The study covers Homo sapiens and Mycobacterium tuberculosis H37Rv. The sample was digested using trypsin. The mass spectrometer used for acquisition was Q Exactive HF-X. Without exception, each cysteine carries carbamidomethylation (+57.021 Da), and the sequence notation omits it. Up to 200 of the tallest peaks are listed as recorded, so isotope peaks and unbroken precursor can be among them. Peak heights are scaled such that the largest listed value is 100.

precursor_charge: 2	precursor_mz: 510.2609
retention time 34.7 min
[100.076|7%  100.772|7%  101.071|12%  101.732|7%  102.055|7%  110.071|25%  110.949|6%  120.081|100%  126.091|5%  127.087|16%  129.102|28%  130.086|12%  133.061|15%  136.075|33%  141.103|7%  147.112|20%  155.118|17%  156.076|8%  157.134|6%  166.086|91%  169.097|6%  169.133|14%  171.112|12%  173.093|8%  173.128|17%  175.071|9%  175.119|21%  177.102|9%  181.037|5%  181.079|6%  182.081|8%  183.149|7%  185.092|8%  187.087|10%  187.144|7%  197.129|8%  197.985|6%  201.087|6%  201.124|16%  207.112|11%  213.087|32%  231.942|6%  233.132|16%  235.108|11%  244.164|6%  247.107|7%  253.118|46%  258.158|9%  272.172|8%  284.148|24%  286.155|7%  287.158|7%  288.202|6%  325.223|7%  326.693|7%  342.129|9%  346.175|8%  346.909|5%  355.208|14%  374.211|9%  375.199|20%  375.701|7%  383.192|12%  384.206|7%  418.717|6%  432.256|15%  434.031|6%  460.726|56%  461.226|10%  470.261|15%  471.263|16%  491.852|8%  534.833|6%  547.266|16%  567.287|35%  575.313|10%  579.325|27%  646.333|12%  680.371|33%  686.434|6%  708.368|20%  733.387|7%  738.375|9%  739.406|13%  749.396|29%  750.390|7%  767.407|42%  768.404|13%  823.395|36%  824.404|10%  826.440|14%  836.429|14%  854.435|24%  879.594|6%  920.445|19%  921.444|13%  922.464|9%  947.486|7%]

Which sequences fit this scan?
VPDEFGLSR 0.99

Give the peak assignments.
120.081 F immonium; 460.726 y8(2+); 823.395 y7; 579.325 y5; 175.119 y1; 708.368 y6; 920.445 y8; 432.256 y4; 169.133 a2; 921.444 y8 iso1; 461.226 y8(2+) iso1; 824.404 y7 iso1; 342.129 int(PDE); 197.129 b2; 346.175 y6-17(2+); 102.055 E immonium

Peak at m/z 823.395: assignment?
The annotation at m/z 823.395 is y7, which stands for the last 7 residues (DEFGLSR), charge 1+.

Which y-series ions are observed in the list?
y1, y4, y5, y6, y7 and y8.

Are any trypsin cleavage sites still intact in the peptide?
It has none.

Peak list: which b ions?
b2.